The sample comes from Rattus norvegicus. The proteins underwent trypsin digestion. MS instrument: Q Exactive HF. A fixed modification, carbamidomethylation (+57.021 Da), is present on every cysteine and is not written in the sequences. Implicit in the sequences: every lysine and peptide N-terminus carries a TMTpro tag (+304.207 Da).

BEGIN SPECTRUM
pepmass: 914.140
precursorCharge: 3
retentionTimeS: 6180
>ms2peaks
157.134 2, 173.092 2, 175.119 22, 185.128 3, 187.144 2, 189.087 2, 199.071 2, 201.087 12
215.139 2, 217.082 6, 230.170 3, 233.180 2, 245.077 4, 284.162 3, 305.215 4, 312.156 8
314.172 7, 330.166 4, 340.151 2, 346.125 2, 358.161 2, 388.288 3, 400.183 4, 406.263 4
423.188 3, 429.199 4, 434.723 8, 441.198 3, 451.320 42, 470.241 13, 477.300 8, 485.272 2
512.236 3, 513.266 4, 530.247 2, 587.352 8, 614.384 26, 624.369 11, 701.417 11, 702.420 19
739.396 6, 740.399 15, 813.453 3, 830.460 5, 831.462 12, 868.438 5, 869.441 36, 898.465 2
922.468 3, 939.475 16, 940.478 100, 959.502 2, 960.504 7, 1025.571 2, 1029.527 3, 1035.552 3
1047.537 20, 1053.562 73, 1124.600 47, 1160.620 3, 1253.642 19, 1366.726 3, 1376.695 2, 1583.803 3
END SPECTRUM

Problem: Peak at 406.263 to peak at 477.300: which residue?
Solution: The distance between the peaks is 71.037, which fits the residue mass of alanine (A), 71.037.

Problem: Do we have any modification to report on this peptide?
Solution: No reportable modification.

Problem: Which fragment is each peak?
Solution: 451.320 -> y1; 614.384 -> y2; 939.475 -> b6; 701.417 -> y3; 624.369 -> b3; 312.156 -> int. LDT-H2O; 477.300 -> b2; 314.172 -> int. EAI; 739.396 -> b4; 868.438 -> b5; 830.460 -> y4; 330.166 -> int. LDT; 429.199 -> int. DEAI; 406.263 -> b1; 305.215 -> cleaved tag; 340.151 -> int. ELD-H2O; 346.125 -> int. SEE; 959.502 -> y5; 358.161 -> int. ELD

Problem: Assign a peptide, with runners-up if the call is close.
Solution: TAFDEAIAELDTLSEESYK
Estimated confidence: very strong

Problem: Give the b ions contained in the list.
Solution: b1, b2, b3, b4, b5 and b6.

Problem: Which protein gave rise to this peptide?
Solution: 14-3-3 protein zeta/delta (Ywhaz, P63102), residues 194 to 212.

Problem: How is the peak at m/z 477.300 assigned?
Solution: m/z 477.300 is identified as b2, representing the first 2 residues (TA), charge 1+.